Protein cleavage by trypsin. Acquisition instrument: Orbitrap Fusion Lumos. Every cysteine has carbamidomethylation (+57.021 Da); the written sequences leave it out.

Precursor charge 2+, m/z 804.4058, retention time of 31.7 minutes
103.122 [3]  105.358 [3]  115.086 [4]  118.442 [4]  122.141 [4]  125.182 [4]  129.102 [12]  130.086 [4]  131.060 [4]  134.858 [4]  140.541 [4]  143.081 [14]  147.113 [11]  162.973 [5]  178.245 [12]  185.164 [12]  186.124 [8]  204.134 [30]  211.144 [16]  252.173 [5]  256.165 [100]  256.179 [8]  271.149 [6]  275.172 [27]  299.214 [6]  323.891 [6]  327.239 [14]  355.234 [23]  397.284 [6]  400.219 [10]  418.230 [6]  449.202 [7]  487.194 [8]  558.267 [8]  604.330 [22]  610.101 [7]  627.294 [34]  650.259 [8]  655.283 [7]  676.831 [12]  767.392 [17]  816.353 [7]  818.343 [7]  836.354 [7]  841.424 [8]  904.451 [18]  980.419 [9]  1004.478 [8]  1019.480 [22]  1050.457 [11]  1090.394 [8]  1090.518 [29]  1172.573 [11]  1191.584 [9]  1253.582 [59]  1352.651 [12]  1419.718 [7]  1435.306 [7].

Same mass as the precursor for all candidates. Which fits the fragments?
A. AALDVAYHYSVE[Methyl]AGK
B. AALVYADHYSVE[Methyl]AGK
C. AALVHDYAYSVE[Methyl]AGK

Best fit: B
Matched b and y fragment ions: 13 for A, 18 for B and 15 for C.

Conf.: probable
Peak identities:
| m/z | ion |
|---|---|
| 115.09 | a2+ |
| 129.10 | y1-H2O+ |
| 130.09 | y1-NH3+ |
| 143.08 | b2+ |
| 147.11 | y1+ |
| 186.12 | y2-H2O+ |
| 204.13 | y2+ |
| 256.17 | b3+ |
| 275.17 | y3+ |
| 327.24 | a4+ |
| 355.23 | b4+ |
| 400.22 | y4-H2O+ |
| 418.23 | y4+ |
| 449.20 | VYAD internal |
| 487.19 | YADH internal |
| 604.33 | y6+ |
| 627.29 | y11++ |
| 676.83 | y12++ |
| 767.39 | y7+ |
| 841.42 | b8+ |
| 904.45 | y8+ |
| 1004.48 | b9+ |
| 1019.48 | y9+ |
| 1090.52 | y10+ |
| 1172.57 | b11-H2O+ |
| 1253.58 | y11+ |
| 1352.65 | y12+ |